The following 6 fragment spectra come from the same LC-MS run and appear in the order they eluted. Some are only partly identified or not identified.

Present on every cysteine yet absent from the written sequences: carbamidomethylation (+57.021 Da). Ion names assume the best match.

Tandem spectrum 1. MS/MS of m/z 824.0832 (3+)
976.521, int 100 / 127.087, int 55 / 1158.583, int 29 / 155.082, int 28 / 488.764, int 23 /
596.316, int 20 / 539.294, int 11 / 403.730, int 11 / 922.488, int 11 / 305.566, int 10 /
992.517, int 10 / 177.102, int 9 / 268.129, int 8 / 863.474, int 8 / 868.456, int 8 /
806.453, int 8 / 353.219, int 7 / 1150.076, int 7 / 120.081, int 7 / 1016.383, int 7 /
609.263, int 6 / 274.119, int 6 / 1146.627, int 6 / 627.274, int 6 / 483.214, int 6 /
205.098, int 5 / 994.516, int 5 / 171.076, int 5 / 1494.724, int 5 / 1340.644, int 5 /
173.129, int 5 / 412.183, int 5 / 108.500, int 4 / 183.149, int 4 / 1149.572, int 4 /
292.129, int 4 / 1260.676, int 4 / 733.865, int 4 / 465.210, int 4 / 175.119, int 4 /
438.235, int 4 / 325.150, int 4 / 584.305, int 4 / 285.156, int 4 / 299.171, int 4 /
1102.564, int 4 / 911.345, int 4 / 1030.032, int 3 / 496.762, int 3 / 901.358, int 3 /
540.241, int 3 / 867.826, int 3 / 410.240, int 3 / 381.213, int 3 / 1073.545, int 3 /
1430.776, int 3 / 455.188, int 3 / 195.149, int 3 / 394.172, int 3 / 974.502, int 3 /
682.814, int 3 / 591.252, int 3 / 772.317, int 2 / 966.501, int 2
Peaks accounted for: 175.12 y1 +R | 539.29 y5 | 596.32 y6 +G | 806.45 y8 +PI | 403.73 y8++ | 863.47 y9 +G | 976.52 y10 +P[Oxidation] | 488.76 y10++ | 1146.63 y12 +GL | 1260.68 y13 +N | 1430.78 y15 +GL | 922.49 y19++ | 994.52 y21++ +GS | 1030.03 y22++ +A | 1073.55 y23++ +S | 1158.58 y25++ +P[Oxidation]G | 155.08 b2 +GP | 268.13 b3 +P[Oxidation] | 325.15 b4 +G | 412.18 b5 +S | 540.24 b7 +AG | 627.27 b8 +S | 1494.72 b17 | 1149.57 y25-H2O++ | 1150.08 y25-NH3++ | 394.17 b5-H2O | 465.21 b6-H2O | 609.26 b8-H2O | 682.81 b16-NH3++ | 127.09 a2 | 171.08 P[Oxidation]G internal | 285.16 GLN internal | 299.17 P[Oxidation]GK internal | 381.21 LP[Oxidation]GP internal | 438.24 P[Oxidation]GPIG internal | 584.31 P[Oxidation]GKDGL internal
Shortlist:
  GPP[Oxidation]GSAGSP[Oxidation]GKDGLNGLP[Oxidation]GPIGPP[Oxidation]GPR [65%]
Neutral mass: 2469.228 Da

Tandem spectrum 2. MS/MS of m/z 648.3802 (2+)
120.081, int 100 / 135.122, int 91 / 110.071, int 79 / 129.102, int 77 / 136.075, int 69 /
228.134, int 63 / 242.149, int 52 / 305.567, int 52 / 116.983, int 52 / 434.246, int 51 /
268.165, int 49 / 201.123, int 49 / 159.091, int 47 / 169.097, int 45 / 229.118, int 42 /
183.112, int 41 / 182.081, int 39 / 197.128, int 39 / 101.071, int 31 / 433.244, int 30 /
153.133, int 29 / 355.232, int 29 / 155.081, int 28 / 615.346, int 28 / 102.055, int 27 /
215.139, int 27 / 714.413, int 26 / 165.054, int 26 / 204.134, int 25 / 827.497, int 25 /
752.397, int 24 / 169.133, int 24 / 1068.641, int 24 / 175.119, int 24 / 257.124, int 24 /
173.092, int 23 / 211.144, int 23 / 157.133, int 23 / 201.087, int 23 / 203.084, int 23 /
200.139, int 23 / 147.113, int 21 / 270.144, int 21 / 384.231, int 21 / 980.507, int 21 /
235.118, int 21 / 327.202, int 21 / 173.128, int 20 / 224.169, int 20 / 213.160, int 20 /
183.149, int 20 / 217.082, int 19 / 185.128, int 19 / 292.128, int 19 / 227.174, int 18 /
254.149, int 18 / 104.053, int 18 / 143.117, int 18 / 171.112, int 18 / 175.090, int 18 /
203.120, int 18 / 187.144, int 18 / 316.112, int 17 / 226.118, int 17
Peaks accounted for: 153.13 y1 +K[Label:13C(6)] | 224.17 y2 +A | 615.35 y5 +YDI | 714.41 y6 +V | 827.50 y7 +L | 1068.64 y10 +GAL | 228.13 b3 +GAV | 135.12 y1-H2O | 101.07 a2 | 200.14 a3 | 136.08 Y immonium
Shortlist:
  GAVGALLVYDIAK[Label:13C(6)] [60%]
Neutral mass: 1294.746 Da

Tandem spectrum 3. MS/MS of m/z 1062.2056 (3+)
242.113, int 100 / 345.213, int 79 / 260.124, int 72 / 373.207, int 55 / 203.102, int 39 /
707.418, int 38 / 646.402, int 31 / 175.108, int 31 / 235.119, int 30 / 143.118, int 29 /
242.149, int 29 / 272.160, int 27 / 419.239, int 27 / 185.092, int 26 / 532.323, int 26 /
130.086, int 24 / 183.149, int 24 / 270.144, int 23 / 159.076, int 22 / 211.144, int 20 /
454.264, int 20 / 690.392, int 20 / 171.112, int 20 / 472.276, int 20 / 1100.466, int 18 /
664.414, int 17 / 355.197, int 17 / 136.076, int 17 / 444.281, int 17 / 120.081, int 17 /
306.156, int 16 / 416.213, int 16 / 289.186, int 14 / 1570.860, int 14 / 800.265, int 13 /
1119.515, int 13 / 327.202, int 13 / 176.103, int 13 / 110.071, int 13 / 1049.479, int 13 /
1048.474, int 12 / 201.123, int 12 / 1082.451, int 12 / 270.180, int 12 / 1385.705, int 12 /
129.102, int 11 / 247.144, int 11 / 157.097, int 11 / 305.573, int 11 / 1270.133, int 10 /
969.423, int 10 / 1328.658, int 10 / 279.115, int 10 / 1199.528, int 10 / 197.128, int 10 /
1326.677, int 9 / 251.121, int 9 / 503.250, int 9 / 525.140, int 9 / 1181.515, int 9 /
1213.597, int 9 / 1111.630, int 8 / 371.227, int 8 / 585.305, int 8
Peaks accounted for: 176.10 y1 +R[Deamidated] | 289.19 y2 +L | 707.42 y6 | 1111.63 y10 | 203.10 b2 +TT | 260.12 b3 +G | 373.21 b4 +I | 472.28 b5 +V | 159.08 y1-NH3 | 272.16 y2-NH3 | 690.39 y6-NH3 | 185.09 b2-H2O | 242.11 b3-H2O | 355.20 b4-H2O | 454.26 b5-H2O | 585.31 b6-H2O | 175.11 a2 | 345.21 a4 | 444.28 a5 | 129.10 GV-CO internal | 143.12 GI-CO internal | 157.10 GV internal | 171.11 GI internal | 183.15 PI-CO internal | 197.13 VP internal | 201.12 VT internal | 211.14 PI internal | 235.12 PH internal | 270.18 GIV internal | 306.16 PHA internal | 371.23 TGIV internal | 419.24 ALPH internal | 503.25 PIYE internal | 532.32 PHAIL internal | 110.07 H immonium | 136.08 Y immonium
Shortlist:
  TTGIVMDSGDGVTHTVPIYEGYALPHAILR[Deamidated] [40%]
Neutral mass: 3183.595 Da

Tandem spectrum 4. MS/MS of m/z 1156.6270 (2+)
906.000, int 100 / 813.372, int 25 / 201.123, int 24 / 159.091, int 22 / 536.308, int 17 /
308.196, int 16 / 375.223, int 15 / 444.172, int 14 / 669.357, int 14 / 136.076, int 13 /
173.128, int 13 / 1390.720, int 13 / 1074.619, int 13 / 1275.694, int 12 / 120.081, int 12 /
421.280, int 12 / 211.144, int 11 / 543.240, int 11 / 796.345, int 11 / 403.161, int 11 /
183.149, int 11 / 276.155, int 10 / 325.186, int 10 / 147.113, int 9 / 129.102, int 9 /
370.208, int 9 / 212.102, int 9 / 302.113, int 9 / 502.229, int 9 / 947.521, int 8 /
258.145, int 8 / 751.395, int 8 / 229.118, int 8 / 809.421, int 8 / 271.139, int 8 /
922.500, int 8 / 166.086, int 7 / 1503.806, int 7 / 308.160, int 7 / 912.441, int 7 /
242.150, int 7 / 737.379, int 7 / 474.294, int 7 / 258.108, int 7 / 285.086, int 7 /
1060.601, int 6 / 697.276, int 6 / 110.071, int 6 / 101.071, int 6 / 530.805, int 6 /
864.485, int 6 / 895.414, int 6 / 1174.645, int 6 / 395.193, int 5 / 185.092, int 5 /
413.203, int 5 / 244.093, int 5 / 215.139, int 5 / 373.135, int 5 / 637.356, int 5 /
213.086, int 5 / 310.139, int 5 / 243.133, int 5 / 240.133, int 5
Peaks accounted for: 147.11 y1 +K | 276.16 y2 +E | 375.22 y3 +V | 474.29 y4 +V | 637.36 y5 +Y | 751.40 y6 +N | 864.49 y7 +I | 1074.62 y9 +PI | 1275.69 y12 +GGS | 1390.72 y13 +D | 1503.81 y14 +I | 906.00 y17++ +PPI | 201.12 b2 +VT | 502.23 b4 +WD | 809.42 b7 +PPI | 922.50 b8 +I | 129.10 y1-H2O | 258.15 y2-H2O | 173.13 a2 | 183.15 PI-CO internal | 185.09 SP internal | 211.14 PI internal | 213.09 DP internal | 229.12 ID internal | 302.11 WD internal | 308.20 PPI internal | 310.14 DPP internal | 403.16 TWD internal | 421.28 PPII internal | 536.31 PPIID internal | 136.08 Y immonium | 159.09 W immonium
Shortlist:
  VTWDPPIIDGGSPIINYVVEK [90%]
Source protein: Titin (Ttn, A2ASS6) | Neutral mass: 2311.239 Da | Cleavage: one end was not made by the enzyme

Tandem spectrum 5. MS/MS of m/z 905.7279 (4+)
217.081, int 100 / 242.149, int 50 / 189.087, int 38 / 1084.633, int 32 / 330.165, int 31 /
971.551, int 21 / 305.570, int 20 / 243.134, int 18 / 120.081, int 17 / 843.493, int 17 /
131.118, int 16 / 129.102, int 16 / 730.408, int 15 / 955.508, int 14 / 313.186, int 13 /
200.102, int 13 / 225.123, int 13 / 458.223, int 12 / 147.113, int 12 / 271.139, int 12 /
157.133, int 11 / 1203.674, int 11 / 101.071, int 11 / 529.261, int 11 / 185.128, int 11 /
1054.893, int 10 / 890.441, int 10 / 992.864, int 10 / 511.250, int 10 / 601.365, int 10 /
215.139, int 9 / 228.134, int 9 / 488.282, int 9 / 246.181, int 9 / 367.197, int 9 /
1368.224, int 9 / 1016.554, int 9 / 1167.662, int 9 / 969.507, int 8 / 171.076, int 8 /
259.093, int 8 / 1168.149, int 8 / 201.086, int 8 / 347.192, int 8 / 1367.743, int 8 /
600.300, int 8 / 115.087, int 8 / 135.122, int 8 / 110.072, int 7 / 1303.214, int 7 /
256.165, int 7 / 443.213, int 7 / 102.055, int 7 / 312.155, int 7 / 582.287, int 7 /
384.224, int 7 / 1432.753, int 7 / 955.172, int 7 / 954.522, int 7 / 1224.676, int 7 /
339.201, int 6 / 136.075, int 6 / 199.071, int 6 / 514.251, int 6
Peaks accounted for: 147.11 y1 +K | 246.18 y2 +V | 488.28 y4 +NQ | 601.37 y5 +L | 730.41 y6 +E | 843.49 y7 +L | 971.55 y8 +Q | 1084.63 y9 +I | 217.08 b2 +SE | 330.17 b3 +L | 458.22 b4 +Q | 529.26 b5 +A | 600.30 b6 +A | 129.10 y1-H2O | 954.52 y8-NH3 | 199.07 b2-H2O | 312.16 b3-H2O | 511.25 b5-H2O | 582.29 b6-H2O | 189.09 a2 | 157.13 AL-CO internal | 185.13 AL internal | 200.10 QA internal | 201.09 EA internal | 215.14 EL-CO internal | 225.12 EL-H2O internal | 228.13 LN internal | 242.15 LQ internal | 243.13 EL internal | 256.17 AAL internal | 259.09 EE internal | 271.14 QAA internal | 313.19 LQA internal | 384.22 LQAA internal | 443.21 ALEE internal | 101.07 Q immonium | 102.06 E immonium | 110.07 H immonium
Shortlist:
  SELQAALEEAEASLEHEEGKILRIQLELNQVK isolated at M+2 [50%]
  SELQAALEEAEASLEHEEGKILRIQ[Deamidated]LELNQVK isolated at M+1 [40%]
Source protein: Myosin-1 (Myh1, Q5SX40) | Neutral mass: 3618.882 Da (M+2 peak)

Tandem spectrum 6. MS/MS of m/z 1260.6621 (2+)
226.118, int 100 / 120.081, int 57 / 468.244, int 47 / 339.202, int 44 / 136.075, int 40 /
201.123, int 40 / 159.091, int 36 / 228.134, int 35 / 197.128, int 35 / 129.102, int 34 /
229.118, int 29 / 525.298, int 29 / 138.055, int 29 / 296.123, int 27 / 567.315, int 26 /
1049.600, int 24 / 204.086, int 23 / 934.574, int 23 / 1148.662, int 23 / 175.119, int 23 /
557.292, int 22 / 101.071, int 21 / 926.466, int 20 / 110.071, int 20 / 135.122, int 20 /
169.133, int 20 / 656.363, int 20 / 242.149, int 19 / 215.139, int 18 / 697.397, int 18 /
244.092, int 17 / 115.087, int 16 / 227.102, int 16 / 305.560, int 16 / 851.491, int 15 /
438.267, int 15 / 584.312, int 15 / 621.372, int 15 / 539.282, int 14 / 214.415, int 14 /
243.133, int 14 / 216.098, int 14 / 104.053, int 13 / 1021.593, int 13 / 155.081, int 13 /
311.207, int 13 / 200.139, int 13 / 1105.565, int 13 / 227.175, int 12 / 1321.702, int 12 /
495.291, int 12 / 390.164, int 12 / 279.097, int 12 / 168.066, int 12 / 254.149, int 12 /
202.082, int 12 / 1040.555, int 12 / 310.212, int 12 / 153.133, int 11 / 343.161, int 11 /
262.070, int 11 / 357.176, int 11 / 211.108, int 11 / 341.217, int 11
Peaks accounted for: 153.13 y1 +K[Label:13C(6)] | 438.27 y4 +AVD | 525.30 y5 +S | 851.49 y8 +LNV | 1021.59 y10 +GI | 1321.70 y13 +DAN | 254.15 b3 +GVP | 495.29 b5 +QI | 135.12 y1-H2O | 129.10 a2 | 101.07 Q immonium | 120.08 F immonium
Shortlist:
  GVPQIEVTFDIDANGILNVSAVDK[Label:13C(6)] [75%]
Neutral mass: 2519.310 Da

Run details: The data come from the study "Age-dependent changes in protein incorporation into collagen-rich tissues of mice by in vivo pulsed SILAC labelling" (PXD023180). Origin (species): Mus musculus. Sample details: treatment: pulsed SILAC heavy lysine diet. Digest: trypsin. The fragments were produced by HCD.